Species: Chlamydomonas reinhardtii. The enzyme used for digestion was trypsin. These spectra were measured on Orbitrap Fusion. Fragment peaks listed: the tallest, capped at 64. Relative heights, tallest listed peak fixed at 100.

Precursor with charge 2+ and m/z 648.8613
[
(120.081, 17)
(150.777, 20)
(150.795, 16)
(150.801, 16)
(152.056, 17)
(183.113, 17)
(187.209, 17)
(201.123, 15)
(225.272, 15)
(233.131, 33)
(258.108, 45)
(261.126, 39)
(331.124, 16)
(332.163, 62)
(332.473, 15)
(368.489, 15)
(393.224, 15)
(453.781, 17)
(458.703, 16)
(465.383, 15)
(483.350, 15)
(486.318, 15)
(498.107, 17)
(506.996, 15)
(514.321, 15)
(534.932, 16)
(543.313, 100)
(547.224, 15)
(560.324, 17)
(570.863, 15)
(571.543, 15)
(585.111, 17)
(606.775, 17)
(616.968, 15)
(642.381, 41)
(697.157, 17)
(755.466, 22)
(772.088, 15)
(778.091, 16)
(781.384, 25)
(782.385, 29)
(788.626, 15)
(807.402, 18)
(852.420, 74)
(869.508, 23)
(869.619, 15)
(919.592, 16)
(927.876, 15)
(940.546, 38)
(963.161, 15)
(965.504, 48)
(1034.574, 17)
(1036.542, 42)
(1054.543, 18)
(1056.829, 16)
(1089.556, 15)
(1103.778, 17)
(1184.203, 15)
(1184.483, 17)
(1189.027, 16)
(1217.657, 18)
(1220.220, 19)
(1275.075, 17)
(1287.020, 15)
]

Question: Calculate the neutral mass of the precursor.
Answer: It comes to 1295.708 Da, via (m/z − 1.00728) × 2.

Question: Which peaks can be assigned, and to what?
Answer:
y5: 543.313
y6 +V: 642.381
y7 +L: 755.466
y8 +N: 869.508
y9 +A: 940.546
b3 +AGE: 258.108

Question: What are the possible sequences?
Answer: AGEVANLVPAIDK 99%
Probably co-isolated: M(+15.99)LALATSAEAFR (2+, m/z 648.83): b2 261.126, b3 332.163, y3 393.224, y7 781.384, y8 852.420, y9 965.504, y10 1036.542